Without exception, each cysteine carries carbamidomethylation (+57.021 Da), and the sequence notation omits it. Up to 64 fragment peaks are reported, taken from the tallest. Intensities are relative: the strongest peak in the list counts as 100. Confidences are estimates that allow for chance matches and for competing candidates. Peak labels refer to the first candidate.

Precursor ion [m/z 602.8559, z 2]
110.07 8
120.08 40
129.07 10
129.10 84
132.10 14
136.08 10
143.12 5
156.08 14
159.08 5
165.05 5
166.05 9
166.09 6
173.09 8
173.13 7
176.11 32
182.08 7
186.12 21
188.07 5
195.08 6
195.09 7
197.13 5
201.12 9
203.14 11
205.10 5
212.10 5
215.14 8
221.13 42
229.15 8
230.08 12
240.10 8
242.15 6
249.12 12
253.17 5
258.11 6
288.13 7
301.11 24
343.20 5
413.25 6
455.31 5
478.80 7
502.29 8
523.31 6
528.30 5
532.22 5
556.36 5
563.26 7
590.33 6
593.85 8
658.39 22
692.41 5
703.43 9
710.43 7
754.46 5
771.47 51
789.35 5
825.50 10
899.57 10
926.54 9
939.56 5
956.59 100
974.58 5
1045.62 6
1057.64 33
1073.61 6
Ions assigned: 132.10 y1 +L; 203.14 y2 +A; 502.29 y5 +PTT; 658.39 y6 +R; 771.47 y7 +L; 899.57 y8 +K; 956.59 y9 +G; 478.80 y9++; 1057.64 y10 +T; 249.12 b2 +FT; 703.43 b6; 1073.61 b10; 939.56 y9-NH3; 288.13 b3-H2O; 528.30 b10-H2O++; 221.13 a2; 1045.62 a10; 593.85 precursor-H2O++; 159.08 int TG; 173.09 int TA; 186.12 int GK; 455.31 int GKLR; 120.08 imm F
Call: FTGKLRPTTAL
Probability correct: 0.99
Mods: none
Calculated monoisotopic mass: 1203.6976 Da
Explained intensity: 52%
Protein match: Hydroxysteroid dehydrogenase-like protein 2 (dhs-6, Q09979)
Location: 379-389
Species: Caenorhabditis elegans
Residues whose order the peaks leave open: P7-T9

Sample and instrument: Origin (species): Caenorhabditis elegans. Sample details: strain: syp-4::ha(ie29); gfp::cosa-1(meIs8); genotype: HA-tagged SYP-4, GFP-tagged COSA-1; material: meiotic nuclei from germline; time: young adult (48 hours after L1); medium: peptone-enriched nematode growth medium with E. coli OP50; treatment: bait: anti-HA antibody (SYP-4::HA); extract: anti-HA immunoprecipitation, in-gel digestion. Digestion: chymotrypsin.